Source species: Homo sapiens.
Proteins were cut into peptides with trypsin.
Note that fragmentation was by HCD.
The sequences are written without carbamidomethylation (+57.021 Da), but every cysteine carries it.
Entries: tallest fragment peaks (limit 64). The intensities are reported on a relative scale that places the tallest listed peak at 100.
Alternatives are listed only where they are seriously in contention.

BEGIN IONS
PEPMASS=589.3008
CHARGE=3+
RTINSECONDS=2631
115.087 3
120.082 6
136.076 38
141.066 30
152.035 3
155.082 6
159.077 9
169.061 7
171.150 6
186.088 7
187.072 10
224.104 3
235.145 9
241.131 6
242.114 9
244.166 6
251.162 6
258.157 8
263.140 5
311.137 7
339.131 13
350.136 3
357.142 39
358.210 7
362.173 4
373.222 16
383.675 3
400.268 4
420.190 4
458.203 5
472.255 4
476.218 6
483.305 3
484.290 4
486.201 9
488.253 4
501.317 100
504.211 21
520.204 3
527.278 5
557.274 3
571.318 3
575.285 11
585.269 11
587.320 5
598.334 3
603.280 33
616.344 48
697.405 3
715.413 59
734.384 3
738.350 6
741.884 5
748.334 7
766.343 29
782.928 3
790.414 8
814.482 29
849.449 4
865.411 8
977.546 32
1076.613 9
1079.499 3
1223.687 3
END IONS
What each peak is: 244.17 -> y2 +PK, 400.27 -> y3 +R, 501.32 -> y4 +T, 251.16 -> y4^2, 616.34 -> y5 +D, 715.41 -> y6 +V, 358.21 -> y6^2, 814.48 -> y7 +V, 977.55 -> y8 +Y, 1076.61 -> y9 +V, 1223.69 -> y10 +F, 741.88 -> y13^2 +GSD, 790.41 -> y14^2 +P, 527.28 -> y14^3, 186.09 -> b2 +AN, 483.31 -> y4-18, 484.29 -> y4-17, 598.33 -> y5-18, 697.41 -> y6-18, 169.06 -> b2-17, 155.08 -> internal PG, 224.10 -> internal PGS-18, 235.15 -> internal VY-28, 242.11 -> internal PGS, 258.16 -> internal TR, 263.14 -> internal VY, 350.14 -> internal SDF, 357.14 -> internal PGSD, 362.17 -> internal DFV, 472.26 -> internal VDTR, 504.21 -> internal PGSDF, 603.28 -> internal PGSDFV, 120.08 -> imm. F, 136.08 -> imm. Y
Plausible peptides: {"ANPGSDFVYVVDTRPK via the M+1 peak": "low, 45%", "AN(+0.98)PGSDFVYVVDTRPK": "low, 40%"}
The 1 Da shift has two readings: isotope or deamidation.
Source protein: Phosphatidylinositol-3-phosphate phosphatase MTMR7 (MTMR7, Q9Y216)
Location: 229-244